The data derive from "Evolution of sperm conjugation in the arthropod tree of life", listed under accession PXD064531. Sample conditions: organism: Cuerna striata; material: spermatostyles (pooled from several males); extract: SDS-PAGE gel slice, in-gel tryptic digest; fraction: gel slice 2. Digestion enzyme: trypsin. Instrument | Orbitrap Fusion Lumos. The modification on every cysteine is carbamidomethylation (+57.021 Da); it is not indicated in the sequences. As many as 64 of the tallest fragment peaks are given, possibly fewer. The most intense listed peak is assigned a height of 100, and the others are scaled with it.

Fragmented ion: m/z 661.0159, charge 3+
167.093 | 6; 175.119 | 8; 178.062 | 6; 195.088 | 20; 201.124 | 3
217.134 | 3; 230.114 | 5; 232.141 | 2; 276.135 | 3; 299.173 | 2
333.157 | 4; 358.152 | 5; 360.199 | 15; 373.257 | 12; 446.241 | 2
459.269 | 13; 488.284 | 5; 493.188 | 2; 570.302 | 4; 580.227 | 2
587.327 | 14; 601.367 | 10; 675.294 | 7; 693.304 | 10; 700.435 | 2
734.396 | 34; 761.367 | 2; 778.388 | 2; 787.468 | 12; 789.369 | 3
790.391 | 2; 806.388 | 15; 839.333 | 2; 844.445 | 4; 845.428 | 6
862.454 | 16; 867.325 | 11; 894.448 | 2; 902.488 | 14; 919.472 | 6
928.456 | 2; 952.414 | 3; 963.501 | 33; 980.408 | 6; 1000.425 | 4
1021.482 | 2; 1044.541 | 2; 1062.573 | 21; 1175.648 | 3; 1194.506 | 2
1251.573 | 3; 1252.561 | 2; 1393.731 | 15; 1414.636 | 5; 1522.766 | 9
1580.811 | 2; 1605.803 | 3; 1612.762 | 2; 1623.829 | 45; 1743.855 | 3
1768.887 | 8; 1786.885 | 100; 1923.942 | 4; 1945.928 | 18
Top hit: LSCFGQLIVTQFQVGAGR - 99%
Modifications: only the fixed ones
Theoretical neutral mass: 1980.0251 Da
Error: +0.4 ppm
Share of listed intensity explained: 39%
Backbone bonds with an ion: 12 of 17
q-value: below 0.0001
Measured neutral mass: 1980.026 Da
Residues the ladder does not order: L1-S2, C3-Q6, G15-A16
Annotated peaks: 175.119 is y1; 201.124 is b2; 232.141 is y2; 299.173 is int. GQL; 333.157 is a3; 360.199 is y4; 446.241 is int. FGQL; 459.269 is y5; 493.188 is int. CFGQ; 570.302 is y6-NH3; 587.327 is y6; 675.294 is b6-H2O; 693.304 is b6; 734.396 is y7; 778.388 is a7; 806.388 is b7; 845.428 is y8-NH3; 862.454 is y8; 919.472 is b8; 963.501 is y9; 1062.573 is y10; 1175.648 is y11; 1522.766 is b13